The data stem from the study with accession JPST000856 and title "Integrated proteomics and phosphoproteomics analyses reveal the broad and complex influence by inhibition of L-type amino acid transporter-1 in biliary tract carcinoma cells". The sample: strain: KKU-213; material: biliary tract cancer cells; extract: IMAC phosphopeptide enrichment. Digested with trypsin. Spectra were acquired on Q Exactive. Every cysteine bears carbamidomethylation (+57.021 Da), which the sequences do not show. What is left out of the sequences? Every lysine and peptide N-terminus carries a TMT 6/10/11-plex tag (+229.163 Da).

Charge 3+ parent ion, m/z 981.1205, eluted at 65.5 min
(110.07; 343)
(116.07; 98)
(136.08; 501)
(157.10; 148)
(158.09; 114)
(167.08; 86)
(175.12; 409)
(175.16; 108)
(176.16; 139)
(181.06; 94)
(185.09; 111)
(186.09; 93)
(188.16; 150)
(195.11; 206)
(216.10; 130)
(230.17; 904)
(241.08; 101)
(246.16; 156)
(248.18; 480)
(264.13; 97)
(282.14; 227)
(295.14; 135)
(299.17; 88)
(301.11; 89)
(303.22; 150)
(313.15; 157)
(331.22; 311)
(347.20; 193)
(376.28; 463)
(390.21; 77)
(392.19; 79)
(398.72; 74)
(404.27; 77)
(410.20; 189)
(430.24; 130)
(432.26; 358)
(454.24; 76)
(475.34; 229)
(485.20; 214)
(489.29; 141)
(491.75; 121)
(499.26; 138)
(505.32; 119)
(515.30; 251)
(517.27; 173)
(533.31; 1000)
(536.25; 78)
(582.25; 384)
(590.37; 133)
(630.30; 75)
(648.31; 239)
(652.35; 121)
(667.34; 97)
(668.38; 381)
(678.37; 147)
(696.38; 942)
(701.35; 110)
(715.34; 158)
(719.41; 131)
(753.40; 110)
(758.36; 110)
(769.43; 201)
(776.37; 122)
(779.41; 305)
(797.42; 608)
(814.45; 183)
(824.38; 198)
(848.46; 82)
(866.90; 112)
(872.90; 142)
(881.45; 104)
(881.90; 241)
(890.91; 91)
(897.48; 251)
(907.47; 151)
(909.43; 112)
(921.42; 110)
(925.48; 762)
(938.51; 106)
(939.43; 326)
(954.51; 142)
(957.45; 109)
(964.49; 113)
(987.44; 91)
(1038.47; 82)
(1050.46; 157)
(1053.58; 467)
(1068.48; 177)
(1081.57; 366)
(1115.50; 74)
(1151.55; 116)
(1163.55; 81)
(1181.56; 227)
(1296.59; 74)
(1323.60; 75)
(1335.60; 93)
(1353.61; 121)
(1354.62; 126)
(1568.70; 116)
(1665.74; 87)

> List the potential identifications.
TTTYTQGVPPSQGDLEYQMST(ph)TAR, fairly confident; or TTTYTQGVPPSQGDLEYQMS(ph)TTAR, doubtful
Too few site-determining ions to place the modification firmly.

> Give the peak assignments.
175.12 (y1); 246.16 (y2); 347.20 (y3); 331.22 (b1); 432.26 (b2); 533.31 (b3); 696.38 (b4); 797.42 (b5); 925.48 (b6); 1081.57 (b8); 158.09 (y1-NH3); 430.24 (y4-H3PO4); 517.27 (y5-H3PO4); 648.31 (y6-H3PO4); 776.37 (y7-H3PO4); 939.43 (y8-H3PO4); 1068.48 (y9-H3PO4); 1181.56 (y10-H3PO4); 1296.59 (y11-H3PO4); 1353.61 (y12-H3PO4); 1568.70 (y14-H3PO4); 1665.74 (y15-H3PO4); 881.90 (y16-H3PO4^2); 515.30 (b3-H2O); 678.37 (b4-H2O); 779.41 (b5-H2O); 907.47 (b6-H2O); 964.49 (b7-H2O); 303.22 (a1); 404.27 (a2); 505.32 (a3); 668.38 (a4); 769.43 (a5); 897.48 (a6); 1053.58 (a8); 157.10 (internal GV); 167.08 (internal PS-H2O); 185.09 (internal PS); 186.09 (internal QG); 195.11 (internal PP); 216.10 (internal SQ); 264.13 (internal PPS-H2O); 282.14 (internal PPS); 295.14 (internal PSQ-H2O); 301.11 (internal QGD); 313.15 (internal PSQ); 410.20 (internal PPSQ); 485.20 (internal PSQGD); 582.25 (internal PPSQGD); 136.08 (immonium Y); 230.17 (cleaved tag); 1354.62 (y12-H3PO4 M+1)

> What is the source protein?
Junction plakoglobin (JUP, P14923), residues 58 to 81.

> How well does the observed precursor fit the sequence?
Theoretical m/z 981.1211; mass error -0.6 ppm.

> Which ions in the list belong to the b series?
b1, b2, b3, b4, b5, b6 and b8.